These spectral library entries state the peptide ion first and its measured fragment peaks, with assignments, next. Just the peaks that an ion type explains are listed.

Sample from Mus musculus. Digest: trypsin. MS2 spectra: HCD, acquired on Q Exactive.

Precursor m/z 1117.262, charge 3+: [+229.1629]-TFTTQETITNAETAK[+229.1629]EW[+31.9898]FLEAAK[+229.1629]
230.170[100] [tag ion]
376.276[48] [y(1)]
518.350[40] [y(3)]
447.312[24] [y(2)]
331.218[20] [b(1)]
647.392[18] [y(4)]
579.334[16] [b(3)]
937.481[14] [b(6)]
478.286[14] [b(2)]
303.223[13] [a(1)]
1109.590[11] [y(7)-NH3 iso1]
760.477[11] [y(5)]
1108.590[11] [y(7)-NH3]
808.440[10] [b(5)]
1038.530[10] [b(7)]
680.379[9] [b(4)]
907.543[9] [y(6)]
450.292[8] [a(2)]
1048.559[8] [b(15)++]
892.503[8] [y(11)++]
120.081[7] [Imm-F]
1020.520[6] [b(7)-H2O]
1254.656[5] [y(8)]
1222.119[5] [b(17)++]
1113.086[5] [b(16)++]
662.375[5] [b(4)-H2O]
Confidence in the match: 0.90

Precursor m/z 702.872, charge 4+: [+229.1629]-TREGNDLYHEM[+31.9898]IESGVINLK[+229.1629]
376.276[100] [y(1)]
230.170[88] [tag ion]
110.072[76] [Imm-H]
603.403[60] [y(3)]
489.361[52] [y(2)]
482.239[25] [b(10)+++]
136.076[25] [Imm-Y]
451.731[24] [b(6)++]
589.805[23] [b(8)++]
716.486[23] [y(4)]
586.377[20] [y(3)-NH3]
658.333[16] [b(9)++]
804.371[14] [b(11)++]
102.056[12] [Imm-E]
508.273[12] [b(7)++]
902.456[11] [b(6)]
722.855[11] [b(10)++]
574.281[7] [b(12)+++]
Confidence in the match: 0.90

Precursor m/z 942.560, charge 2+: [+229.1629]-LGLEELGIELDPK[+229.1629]
473.329[100] [y(2)]
230.170[42] [tag ion]
376.276[17] [y(1)]
771.446[12] [b(5)]
642.402[10] [b(4)]
1412.792[9] [b(11) iso1]
400.276[8] [b(2)]
343.255[8] [b(1)]
1411.792[7] [b(11)]
513.360[6] [b(3)]
884.530[6] [b(6)]
315.259[6] [a(1)]
485.366[5] [a(3)]
743.450[4] [a(5)]
1054.636[3] [b(8)]
1183.669[3] [b(9)]
614.408[2] [a(4)]
856.533[1] [a(6)]
455.318[1] [y(2)-H2O]
588.357[1] [y(3)]
Confidence in the match: 0.99

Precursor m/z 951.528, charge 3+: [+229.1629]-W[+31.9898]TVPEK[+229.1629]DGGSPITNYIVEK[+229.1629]
230.171[100] [tag ion]
376.276[76] [y(1)]
673.872[35] [b(7)++]
549.287[29] [b(2)]
505.320[28] [y(2)]
648.356[27] [b(3)]
604.388[27] [y(3)]
448.240[18] [b(1)]
717.471[17] [y(4)]
521.293[15] [a(2)]
620.362[14] [a(3)]
136.076[14] [Imm-Y]
774.407[9] [b(10)++]
699.388[8] [int PEK[+229.1629]D]
420.246[8] [a(1)]
616.358[7] [b(6)++]
505.263[7] [int YIVE]
1103.114[7] [y(16)++]
874.454[7] [b(5)]
994.571[6] [y(6)]
1095.619[6] [y(7)]
987.022[6] [b(14)++]
765.906[5] [b(10)-H2O++ iso1]
880.537[5] [y(5)]
1506.838[5] [y(12)]
765.402[5] [b(10)-H2O++]
487.308[5] [y(2)-H2O]
630.347[5] [b(3)-H2O]
1305.755[5] [y(9)]
Confidence in the match: 0.90